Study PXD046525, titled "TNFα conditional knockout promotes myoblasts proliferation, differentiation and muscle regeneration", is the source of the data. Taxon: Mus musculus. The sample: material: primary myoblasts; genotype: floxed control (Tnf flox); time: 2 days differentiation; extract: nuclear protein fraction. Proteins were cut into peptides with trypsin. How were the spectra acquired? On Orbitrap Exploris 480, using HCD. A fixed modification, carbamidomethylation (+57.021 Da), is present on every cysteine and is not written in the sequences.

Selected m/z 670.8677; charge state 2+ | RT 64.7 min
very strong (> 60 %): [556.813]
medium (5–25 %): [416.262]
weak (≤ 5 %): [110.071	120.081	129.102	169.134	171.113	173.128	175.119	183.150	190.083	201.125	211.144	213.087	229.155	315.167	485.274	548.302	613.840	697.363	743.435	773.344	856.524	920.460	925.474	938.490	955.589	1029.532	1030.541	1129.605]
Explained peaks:
mz,ion
175.119,y1
416.262,y3
743.435,y6
856.524,y7
697.363,b6
925.474,b8
110.071,immonium H
Leading candidate: LDPHLVLDQLR with a sodium ion in place of a proton (+21.982 Da) (unlocalised) (low)
Observed mass: 1339.721 Da